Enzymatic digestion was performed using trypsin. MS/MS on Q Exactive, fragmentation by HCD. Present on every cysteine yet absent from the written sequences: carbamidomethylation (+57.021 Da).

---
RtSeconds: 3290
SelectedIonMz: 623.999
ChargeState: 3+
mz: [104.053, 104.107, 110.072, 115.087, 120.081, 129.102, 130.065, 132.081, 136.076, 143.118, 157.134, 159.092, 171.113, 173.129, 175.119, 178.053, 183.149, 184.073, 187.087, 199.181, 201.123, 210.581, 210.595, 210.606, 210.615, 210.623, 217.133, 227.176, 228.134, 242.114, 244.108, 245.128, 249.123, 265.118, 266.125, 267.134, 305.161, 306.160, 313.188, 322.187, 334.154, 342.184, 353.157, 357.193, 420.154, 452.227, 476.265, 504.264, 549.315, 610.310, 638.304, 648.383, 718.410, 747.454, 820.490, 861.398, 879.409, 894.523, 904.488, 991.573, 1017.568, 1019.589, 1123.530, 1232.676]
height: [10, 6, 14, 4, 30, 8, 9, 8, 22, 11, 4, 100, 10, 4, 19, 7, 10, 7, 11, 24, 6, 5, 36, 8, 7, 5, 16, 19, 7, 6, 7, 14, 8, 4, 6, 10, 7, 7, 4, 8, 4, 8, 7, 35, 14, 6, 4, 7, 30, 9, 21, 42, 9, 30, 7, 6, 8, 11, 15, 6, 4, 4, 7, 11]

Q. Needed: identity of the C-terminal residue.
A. Arginine, R.

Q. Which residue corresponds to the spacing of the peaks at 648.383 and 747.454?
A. A gap of 99.071 fits valine (V), residue mass 99.068.

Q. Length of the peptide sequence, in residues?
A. 17 residues long.

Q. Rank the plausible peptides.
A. WSGAHVPGSPFVVNLFR
Probability correct: 98%

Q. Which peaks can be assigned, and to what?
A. W immonium (159.092); y5 (648.383); y4 (549.315); y6 (747.454); F immonium (120.081); b6 (638.304); y1 (175.119); internal-PF-CO (217.133); H immonium (110.072); internal-PF (245.128); y7 (894.523); y11 (1232.676); a6 (610.310); b9 (879.409); y2 (322.187); internal-NL (228.134); internal-SGAH (353.157); y2-NH3 (305.161); b11 (1123.530); b9-H2O (861.398); internal-GAH (266.125); y8 (991.573); internal-PGS (242.114); internal-VVN (313.188)